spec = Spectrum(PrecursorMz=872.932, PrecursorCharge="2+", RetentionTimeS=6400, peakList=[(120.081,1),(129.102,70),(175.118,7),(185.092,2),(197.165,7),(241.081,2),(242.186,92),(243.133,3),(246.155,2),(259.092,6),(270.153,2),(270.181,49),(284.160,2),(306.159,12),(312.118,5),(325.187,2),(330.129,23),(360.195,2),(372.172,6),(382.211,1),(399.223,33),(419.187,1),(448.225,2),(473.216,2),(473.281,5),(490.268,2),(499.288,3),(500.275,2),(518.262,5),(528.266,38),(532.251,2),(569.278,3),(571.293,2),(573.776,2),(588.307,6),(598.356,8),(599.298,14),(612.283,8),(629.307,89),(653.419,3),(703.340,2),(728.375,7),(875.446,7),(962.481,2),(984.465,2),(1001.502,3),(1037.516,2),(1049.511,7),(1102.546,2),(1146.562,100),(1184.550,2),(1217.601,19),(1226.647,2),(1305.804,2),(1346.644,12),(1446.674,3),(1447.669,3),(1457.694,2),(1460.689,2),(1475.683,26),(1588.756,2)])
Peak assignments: 175.118 = y1; 306.159 = y2; 532.251 = y4; 629.307 = y5; 728.375 = y6; 875.446 = y7; 962.481 = y8; 1049.511 = y9; 1146.562 = y10; 573.776 = y10^2; 1217.601 = y11; 1346.644 = y12; 1475.683 = y13; 1588.756 = y14; 270.181 = b2; 399.223 = b3; 528.266 = b4; 599.298 = b5; 612.283 = y5-NH3; 1457.694 = y13-H2O; 129.102 = a1; 242.186 = a2; 500.275 = a4; 185.092 = internal PS; 241.081 = internal EE-H2O; 243.133 = internal IE; 259.092 = internal EE; 312.118 = internal EEA-H2O; 330.129 = internal EEA; 518.262 = internal PSSFV; 120.081 = Imm-F
Peptide call: [+57.0215]-VIEEAPSSFVPPEMR
P(correct): 85%
Modified residues: carbamidomethylation on the N-terminus; Theoretical neutral mass: 1743.8502 Da; Matched intensity: 88%; Backbone bonds with an ion: 13 of 14

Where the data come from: Sample species: Caenorhabditis elegans. Recorded for this sample: material: whole animals, neuronal proteins labelled by TurboID; genotype: pan-neuronal pkc-1(A160E) gain of function; pan-neuronal TurboID; time: young adult; extract: streptavidin-enriched proteins, total peptides. Enzyme used for proteolysis: trypsin. For these measurements the instrument was Q Exactive HF and fragmentation was done by HCD.